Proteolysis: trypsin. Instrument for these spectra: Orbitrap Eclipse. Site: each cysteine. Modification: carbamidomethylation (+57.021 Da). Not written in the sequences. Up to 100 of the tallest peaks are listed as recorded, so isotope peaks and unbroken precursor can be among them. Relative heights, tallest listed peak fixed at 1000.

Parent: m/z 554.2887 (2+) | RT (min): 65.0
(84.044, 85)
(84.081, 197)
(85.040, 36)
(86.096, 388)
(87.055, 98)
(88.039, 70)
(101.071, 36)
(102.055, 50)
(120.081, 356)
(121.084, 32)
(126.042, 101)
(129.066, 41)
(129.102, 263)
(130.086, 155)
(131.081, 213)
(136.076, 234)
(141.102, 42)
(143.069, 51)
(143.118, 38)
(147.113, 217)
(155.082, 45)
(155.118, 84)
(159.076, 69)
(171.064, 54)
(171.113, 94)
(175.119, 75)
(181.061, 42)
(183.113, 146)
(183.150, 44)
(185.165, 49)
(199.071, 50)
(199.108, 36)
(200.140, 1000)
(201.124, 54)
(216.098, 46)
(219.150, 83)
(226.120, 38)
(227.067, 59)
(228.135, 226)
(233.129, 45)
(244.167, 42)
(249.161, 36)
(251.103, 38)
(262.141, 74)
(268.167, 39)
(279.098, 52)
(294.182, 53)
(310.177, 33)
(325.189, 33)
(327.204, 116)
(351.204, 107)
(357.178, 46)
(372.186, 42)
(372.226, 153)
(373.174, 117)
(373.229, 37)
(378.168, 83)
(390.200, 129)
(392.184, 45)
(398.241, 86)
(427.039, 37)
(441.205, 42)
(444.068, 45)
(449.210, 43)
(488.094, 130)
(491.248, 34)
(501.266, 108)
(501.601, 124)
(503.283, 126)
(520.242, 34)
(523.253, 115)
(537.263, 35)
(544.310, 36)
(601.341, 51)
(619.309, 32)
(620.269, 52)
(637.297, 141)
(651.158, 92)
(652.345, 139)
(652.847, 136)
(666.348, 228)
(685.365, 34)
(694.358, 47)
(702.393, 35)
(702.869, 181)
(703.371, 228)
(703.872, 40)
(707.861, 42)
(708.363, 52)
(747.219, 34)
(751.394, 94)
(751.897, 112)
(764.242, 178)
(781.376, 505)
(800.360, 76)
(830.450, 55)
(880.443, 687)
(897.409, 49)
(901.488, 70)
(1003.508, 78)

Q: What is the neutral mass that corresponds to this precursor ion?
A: 1106.563 Da [(m/z − 1.00728) × 2].

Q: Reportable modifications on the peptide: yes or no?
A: No modifications to list.

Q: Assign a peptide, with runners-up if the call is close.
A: NLVDYLQDK [0.99]

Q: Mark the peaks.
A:
immonium Q-NH3 84.044
immonium K-NH3 84.081
immonium L/I 86.096
a1 87.055
immonium D 88.039
immonium Q 101.071
y1-H2O 129.102
y1-NH3 130.086
immonium Y 136.076
y1 147.113
a2 200.140
b2 228.135
DY-CO internal 251.103
y2 262.141
DY internal 279.098
b3-NH3 310.177
b3 327.204
LQD internal 357.178
y3-H2O 372.186
y3-NH3 373.174
VDY internal 378.168
y3 390.200
DYL internal 392.184
y4 503.283
DYLQ internal 520.242
y5 666.348
y6 781.376
y7 880.443

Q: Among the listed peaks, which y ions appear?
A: y1, y2, y3, y4, y5, y6 and y7.

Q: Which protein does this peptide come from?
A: 60S ribosomal protein L12 (KIW84_011434, A0A9D5BEX2, Pisum sativum), residues 111 to 119.